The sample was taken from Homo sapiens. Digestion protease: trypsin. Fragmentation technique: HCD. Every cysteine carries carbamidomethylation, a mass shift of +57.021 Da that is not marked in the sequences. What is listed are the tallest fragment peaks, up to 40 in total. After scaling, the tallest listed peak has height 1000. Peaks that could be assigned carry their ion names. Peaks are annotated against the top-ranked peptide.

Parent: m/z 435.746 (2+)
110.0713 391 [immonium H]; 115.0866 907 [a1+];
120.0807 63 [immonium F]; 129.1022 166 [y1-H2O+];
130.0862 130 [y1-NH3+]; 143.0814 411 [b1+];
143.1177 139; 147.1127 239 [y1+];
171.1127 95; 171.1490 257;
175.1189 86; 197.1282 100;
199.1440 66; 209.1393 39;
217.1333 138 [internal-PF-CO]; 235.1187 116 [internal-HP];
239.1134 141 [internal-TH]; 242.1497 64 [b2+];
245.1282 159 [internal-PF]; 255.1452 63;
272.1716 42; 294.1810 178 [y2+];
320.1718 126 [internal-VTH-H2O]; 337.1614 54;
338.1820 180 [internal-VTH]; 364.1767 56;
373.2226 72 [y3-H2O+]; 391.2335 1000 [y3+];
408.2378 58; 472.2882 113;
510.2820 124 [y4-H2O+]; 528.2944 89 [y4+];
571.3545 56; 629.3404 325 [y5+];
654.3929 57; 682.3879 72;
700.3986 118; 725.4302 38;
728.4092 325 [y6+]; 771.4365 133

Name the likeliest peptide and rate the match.
- [Carbamyl]-VVTHPFK: 99%

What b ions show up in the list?
b1 and b2.

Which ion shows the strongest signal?
The ion y3+ gives the peak at m/z 391.2335; it corresponds to the last 3 residues (PFK), charge 1+.

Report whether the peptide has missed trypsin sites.
None.

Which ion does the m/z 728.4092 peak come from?
That's y6+ at m/z 728.4092, in other words the last 6 residues (VTHPFK), charge 1+.